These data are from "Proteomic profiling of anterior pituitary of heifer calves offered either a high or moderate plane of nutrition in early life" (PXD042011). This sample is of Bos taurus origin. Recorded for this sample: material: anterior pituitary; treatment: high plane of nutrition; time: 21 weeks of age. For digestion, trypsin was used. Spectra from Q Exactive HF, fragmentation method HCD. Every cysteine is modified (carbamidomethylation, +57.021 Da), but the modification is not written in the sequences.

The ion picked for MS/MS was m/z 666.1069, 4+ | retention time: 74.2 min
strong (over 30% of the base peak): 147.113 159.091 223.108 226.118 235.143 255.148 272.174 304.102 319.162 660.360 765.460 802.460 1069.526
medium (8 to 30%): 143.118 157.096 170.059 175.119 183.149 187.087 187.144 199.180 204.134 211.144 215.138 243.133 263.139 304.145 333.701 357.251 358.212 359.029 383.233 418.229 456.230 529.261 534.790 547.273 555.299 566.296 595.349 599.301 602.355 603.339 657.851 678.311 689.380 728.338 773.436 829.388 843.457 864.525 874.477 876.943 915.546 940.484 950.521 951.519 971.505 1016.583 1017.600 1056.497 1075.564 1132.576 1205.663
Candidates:
#1 DMRPVETHSLQTLHTILSTGSPLK: 0.90
Modified residues: none | Molecular formula: C115H193N33O37S | Precursor mass error: +1.1 ppm | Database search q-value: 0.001 | From protein: Acetoacetyl-CoA synthetase (AACS, A0A3Q1MCE5) | Measured neutral mass: 2660.398 Da
Fragment annotation: 147.11 [y1+]; 357.25 [y3+]; 599.30 [b5+]; 602.36 [y6+]; 689.38 [y7+]; 728.34 [b6+]; 802.46 [y8+]; 829.39 [b7+]; 915.55 [y9+]; 1016.58 [y10+]